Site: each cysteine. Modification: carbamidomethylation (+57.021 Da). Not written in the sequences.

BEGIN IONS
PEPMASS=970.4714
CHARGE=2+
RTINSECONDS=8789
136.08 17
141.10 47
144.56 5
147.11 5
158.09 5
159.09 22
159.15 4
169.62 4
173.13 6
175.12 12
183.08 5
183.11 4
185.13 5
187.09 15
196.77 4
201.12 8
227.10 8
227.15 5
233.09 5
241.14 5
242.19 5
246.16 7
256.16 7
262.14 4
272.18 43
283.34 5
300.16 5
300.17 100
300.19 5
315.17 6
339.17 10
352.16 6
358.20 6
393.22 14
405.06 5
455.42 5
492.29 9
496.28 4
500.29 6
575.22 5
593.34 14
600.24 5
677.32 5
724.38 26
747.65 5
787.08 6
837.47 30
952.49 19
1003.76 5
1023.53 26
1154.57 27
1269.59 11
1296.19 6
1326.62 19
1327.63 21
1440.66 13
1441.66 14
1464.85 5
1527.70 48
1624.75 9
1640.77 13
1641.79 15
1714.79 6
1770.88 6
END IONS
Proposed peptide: IWISNGDMADIMTVFAR (99%)
Mods: none | Formula: C86H134N22O25S2 | Calculated monoisotopic mass: 1938.9332 Da | Error: -2.5 ppm | Bond coverage: 15 of 16 | Protein: Complex I assembly factor ACAD9, mitochondrial (acad9, A0A8C4E509) | Residues whose order the peaks leave open: I1-W2
Explained peaks:
158.09 y(1)-NH3
159.09 immonium W
173.13 int IS-CO
175.12 y(1)
183.11 int IS-H2O
201.12 int IS
233.09 int MT
246.16 y(2)
272.18 a(2)
300.16 int ADI
300.17 b(2)
315.17 int ISN
393.22 y(3)
492.29 y(4)
500.29 b(4)
593.34 y(5)
724.38 y(6)
837.47 y(7)
952.49 y(8)
1023.53 y(9)
1154.57 y(10)
1269.59 y(11)
1326.62 y(12)
1327.63 y(12) isotope
1440.66 y(13)
1441.66 y(13) isotope
1527.70 y(14)
1640.77 y(15)
1641.79 y(15) isotope

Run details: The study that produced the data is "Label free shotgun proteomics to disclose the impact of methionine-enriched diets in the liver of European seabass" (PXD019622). The sample is from Dicentrarchus labrax. Recorded for this sample: material: liver; time: 85 days of feeding. Proteins were subjected to digestion with trypsin. The mass spectrometer was Q Exactive.